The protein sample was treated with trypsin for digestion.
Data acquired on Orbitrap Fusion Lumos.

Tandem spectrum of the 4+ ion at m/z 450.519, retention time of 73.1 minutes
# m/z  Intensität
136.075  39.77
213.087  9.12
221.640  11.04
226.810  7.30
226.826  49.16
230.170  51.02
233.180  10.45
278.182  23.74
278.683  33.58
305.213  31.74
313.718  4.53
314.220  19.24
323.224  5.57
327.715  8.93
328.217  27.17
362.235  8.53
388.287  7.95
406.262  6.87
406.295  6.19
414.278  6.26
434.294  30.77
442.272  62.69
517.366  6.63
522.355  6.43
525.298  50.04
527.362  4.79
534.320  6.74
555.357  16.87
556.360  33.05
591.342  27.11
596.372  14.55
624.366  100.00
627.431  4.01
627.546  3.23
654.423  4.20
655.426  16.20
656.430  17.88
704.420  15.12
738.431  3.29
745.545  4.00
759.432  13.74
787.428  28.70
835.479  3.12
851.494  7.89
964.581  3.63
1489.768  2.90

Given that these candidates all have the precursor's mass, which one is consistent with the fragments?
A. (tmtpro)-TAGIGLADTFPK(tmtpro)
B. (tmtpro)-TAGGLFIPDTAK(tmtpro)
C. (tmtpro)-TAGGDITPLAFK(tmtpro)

B: (tmtpro)-TAGGLFIPDTAK(tmtpro). Matched b and y ions: 3 for A, 9 for B and 3 for C.

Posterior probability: 99%
Explained peaks: intact tag = 305.213, b1 = 406.262, y1-NH3 = 434.294, y2 = 522.355, b3 = 534.320, b4 = 591.342, y9-H2O 2+ = 624.366, b5 = 704.420, y4 = 738.431, y5 = 835.479, b6 = 851.494, b7 = 964.581